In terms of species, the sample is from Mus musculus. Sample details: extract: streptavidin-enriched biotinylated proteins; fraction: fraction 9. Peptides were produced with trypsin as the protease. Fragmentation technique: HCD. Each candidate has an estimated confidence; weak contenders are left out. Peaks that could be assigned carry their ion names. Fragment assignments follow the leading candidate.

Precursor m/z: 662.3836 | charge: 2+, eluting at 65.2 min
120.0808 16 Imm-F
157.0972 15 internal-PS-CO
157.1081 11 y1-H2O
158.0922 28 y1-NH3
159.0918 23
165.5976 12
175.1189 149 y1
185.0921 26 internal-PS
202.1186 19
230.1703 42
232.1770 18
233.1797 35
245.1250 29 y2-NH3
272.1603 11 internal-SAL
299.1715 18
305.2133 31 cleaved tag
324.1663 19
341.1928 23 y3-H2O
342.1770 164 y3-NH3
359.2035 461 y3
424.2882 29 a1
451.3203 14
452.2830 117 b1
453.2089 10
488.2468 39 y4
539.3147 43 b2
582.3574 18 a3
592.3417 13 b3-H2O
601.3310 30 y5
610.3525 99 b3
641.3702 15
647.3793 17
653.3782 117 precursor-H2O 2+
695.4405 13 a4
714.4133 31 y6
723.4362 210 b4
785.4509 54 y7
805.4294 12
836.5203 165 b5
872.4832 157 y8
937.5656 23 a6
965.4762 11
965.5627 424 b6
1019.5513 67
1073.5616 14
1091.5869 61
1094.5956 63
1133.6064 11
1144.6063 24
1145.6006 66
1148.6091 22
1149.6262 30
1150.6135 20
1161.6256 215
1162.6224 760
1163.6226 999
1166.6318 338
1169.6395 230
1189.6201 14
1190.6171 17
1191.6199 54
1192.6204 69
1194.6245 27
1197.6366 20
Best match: [TMTpro]-FSALLEPSR
Chance of being right: 99%
Mods: a TMTpro tag on the N-terminus
Chemical formula: C54[13C]7H99N13[15N]2O17
Precursor mass error: +0.6 ppm
Intensity explained: 43%
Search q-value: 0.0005
Protein match: Microtubule-associated serine/threonine-protein kinase 1 (Mast1, Q9R1L5)
Position in protein: 800-808
Organism: Mus musculus